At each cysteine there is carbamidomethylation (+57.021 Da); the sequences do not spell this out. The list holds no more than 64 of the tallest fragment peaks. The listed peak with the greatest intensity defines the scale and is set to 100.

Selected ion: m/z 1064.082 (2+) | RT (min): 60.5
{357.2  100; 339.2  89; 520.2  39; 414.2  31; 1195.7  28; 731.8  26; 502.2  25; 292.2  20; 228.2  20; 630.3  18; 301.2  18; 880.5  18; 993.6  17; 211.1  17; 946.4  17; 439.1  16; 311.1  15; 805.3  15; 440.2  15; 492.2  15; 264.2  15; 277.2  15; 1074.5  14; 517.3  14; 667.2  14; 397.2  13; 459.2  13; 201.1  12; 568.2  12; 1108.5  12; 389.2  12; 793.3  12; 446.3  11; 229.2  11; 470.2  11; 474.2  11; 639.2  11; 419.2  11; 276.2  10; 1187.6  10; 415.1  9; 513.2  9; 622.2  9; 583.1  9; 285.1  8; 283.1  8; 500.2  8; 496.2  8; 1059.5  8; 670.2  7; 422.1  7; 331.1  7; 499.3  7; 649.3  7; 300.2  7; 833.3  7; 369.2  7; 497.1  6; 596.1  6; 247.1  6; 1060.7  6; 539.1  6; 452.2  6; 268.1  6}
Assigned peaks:
  276.2 y2 +TR
  389.2 y3 +I
  446.3 y4 +G
  1059.5 y10
  228.2 b2 +IN
  285.1 b3 +G
  414.2 b4 +E
  211.1 b2-NH3
  268.1 b3-NH3
  397.2 b4-NH3
  499.3 a5
  415.1 b4 isotope
  1060.7 y10 isotope
Putative peptide: INGEIVTPMLNGSILEGITR - 90%
Mods: none
Monoisotopic mass: 2126.1405 Da
From protein: Branched-chain-amino-acid aminotransferase 2 (ilvK, P39576)
Location: 243-262
Organism: Bacillus subtilis

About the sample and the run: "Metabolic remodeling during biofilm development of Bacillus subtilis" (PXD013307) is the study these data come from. Organism(s): Bacillus subtilis subsp. subtilis NCIB 3610 = ATCC 6051 = DSM 10. Sample details: strain: NCIB 3610; material: pellicle biofilm cells; time: 32 h. The digest was prepared with trypsin. Fragmentation used: HCD. Fragment masses are of low resolution, good to about 0.5 m/z.